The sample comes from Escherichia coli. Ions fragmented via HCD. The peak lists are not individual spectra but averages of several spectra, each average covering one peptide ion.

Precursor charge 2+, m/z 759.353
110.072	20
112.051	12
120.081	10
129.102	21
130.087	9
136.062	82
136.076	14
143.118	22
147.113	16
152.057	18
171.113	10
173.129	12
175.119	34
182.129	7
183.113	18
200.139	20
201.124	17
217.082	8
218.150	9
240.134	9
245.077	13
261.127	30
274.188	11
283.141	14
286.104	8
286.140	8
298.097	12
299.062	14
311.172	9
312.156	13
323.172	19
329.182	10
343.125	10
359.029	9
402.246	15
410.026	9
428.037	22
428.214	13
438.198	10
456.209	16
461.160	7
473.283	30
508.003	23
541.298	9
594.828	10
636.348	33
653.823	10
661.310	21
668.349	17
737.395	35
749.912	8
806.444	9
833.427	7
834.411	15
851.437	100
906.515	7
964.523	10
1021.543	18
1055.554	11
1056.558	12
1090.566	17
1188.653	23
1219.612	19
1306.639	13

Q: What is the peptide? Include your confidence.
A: ISES[Phospho]GINTYAQVR (prob. 98%)

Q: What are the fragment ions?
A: [(136.076, "imm Y"), (143.118, "int(GI-CO)"), (171.113, "int(GI)"), (173.129, "a2"), (175.119, "y1"), (183.113, "b2-H2O"), (201.124, "b2"), (217.082, "int(SE)"), (274.188, "y2"), (311.172, "int(INT-H2O)"), (312.156, "b3-H2O"), (329.182, "int(INT)"), (402.246, "y3"), (456.209, "b5-H3PO4"), (473.283, "y4"), (636.348, "y5"), (653.823, "y12-H3PO4^2+"), (737.395, "y6"), (833.427, "y7-H2O"), (834.411, "y7-NH3"), (851.437, "y7"), (964.523, "y8"), (1021.543, "y9"), (1090.566, "y10-H3PO4"), (1219.612, "y11-H3PO4"), (1306.639, "y12-H3PO4")]